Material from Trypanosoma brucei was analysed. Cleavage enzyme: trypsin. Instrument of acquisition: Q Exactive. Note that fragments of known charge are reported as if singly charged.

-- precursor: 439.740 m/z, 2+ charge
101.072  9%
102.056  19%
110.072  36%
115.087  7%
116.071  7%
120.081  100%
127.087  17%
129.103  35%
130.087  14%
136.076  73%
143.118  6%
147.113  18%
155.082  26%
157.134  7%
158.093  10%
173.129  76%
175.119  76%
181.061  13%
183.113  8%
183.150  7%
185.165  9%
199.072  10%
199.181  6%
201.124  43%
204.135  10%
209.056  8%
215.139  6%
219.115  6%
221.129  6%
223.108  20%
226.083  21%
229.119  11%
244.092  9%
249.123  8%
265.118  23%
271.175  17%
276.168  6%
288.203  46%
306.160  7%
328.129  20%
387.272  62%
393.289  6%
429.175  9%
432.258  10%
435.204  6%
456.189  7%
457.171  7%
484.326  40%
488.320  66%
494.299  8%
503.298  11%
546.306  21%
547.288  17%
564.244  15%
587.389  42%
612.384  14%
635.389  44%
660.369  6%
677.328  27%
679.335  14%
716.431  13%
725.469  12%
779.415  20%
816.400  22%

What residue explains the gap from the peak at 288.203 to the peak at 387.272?
The residue mass of valine (V) is 99.068, which matches the gap of 99.069.

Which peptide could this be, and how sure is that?
ENFTVLR, near certain, 99%

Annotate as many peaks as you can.
102.056 [a(1)], 120.081 [imm F], 158.093 [y(1)-NH3], 175.119 [y(1)], 226.083 [b(2)-H2O], 244.092 [b(2)], 271.175 [y(2)-NH3], 288.203 [y(2)], 387.272 [y(3)], 488.320 [y(4)], 635.389 [y(5)]

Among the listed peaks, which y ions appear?
y1, y2, y3, y4 and y5.

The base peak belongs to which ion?
The ion at m/z 120.081 is imm F, corresponding to the immonium ion of phenylalanine.